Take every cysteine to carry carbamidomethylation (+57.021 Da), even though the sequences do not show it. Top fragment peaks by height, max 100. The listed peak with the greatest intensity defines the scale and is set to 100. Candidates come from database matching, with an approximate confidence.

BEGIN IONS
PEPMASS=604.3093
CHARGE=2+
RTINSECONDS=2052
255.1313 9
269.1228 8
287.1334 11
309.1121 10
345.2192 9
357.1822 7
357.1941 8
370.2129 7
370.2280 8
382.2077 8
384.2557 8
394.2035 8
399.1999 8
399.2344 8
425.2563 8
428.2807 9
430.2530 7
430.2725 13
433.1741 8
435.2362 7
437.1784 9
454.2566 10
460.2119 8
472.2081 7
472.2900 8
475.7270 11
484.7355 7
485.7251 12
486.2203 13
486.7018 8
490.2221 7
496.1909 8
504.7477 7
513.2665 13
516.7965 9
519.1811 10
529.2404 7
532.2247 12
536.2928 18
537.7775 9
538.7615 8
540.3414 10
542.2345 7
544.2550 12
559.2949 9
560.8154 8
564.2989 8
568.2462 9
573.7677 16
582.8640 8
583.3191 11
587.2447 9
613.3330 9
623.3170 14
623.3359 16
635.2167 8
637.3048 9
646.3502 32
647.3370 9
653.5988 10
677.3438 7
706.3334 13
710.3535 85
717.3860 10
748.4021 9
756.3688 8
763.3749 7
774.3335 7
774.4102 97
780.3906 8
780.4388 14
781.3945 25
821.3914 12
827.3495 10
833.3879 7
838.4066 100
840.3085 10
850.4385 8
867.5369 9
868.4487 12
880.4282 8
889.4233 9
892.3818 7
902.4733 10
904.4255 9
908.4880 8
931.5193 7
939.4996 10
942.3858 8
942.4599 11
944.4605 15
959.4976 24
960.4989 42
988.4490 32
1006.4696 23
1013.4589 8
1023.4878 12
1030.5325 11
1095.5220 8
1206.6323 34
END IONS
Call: LAGQGASSTM(ox)LR
Confidence: 0.99
Mods: oxidation on M10; Elemental formula: C48H86N16O18S; Matched intensity: 38%; Backbone bonds with an ion: 7 of 11; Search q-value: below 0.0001; Observed mass: 1206.604 Da; Residues the ladder does not order: L1-A2, G3-Q4, M10-R12
Assignments:
y3	435.2362
y4	536.2928
y5	623.3170
y6	710.3535
y7	781.3945
y8	838.4066
y10	1023.4878
b4	370.2129
y4-CH4SO	472.2900
y6-CH4SO	646.3502
y7-CH4SO	717.3860
y7-H2O	763.3749
y8-CH4SO	774.4102
y8-NH3	821.3914
y9-CH4SO	902.4733
y10-CH4SO	959.4976
y10-NH3	1006.4696
y11-CH4SO	1030.5325
y11-H2O 2+	538.7615

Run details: Source species: Schizosaccharomyces pombe 927. Enzyme used for proteolysis: trypsin. Run on timsTOF Pro.